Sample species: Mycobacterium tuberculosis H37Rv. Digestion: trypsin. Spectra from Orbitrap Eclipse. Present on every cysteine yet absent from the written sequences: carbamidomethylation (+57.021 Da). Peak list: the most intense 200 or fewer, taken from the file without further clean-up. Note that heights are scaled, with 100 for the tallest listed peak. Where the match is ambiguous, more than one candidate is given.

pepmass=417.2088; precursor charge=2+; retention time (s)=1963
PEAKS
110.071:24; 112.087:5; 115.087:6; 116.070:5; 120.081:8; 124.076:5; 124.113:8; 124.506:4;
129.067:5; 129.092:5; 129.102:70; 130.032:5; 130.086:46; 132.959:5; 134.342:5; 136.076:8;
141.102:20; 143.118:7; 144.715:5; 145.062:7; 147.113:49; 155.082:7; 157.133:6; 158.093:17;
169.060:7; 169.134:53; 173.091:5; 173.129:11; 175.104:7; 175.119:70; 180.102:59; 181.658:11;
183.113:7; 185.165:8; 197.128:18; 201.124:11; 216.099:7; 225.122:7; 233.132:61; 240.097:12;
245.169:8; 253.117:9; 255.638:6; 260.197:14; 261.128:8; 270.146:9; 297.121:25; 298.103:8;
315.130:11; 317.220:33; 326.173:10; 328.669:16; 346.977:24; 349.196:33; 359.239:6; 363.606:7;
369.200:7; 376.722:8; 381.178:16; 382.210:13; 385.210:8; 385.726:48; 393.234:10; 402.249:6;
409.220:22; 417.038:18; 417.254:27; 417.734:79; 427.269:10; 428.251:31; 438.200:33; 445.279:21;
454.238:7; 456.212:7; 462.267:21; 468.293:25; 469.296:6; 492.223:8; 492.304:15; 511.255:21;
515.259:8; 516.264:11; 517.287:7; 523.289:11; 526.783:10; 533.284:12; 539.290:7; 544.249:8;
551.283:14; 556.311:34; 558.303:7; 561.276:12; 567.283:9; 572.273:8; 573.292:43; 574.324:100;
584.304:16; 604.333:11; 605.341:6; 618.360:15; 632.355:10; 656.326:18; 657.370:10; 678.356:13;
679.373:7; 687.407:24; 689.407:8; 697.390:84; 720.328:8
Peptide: LM(+15.99)GFGHR
Probability correct: 0.90
Mods: oxidation on M2
Molecular formula: C36H56N12O9S
Order not shown by the fragments: G5-H6
Interpreted peaks: 110.071 is H immonium, 112.087 is R-17 immonium, 120.081 is F immonium, 158.093 is y1-17, 175.119 is y1, 197.128 is b2-64, 233.132 is a2, 261.128 is b2, 369.200 is y3, 385.210 is precursor-64^2, 516.264 is y4, 573.292 is y5, 656.326 is y6-64, 720.328 is y6
Probable co-eluting peptide: M(+15.99)IEQGLK [z=2] - 147.113 is y1, 260.197 is y2, 317.220 is y3, 445.279 is y4, 574.324 is y5, 687.407 is y6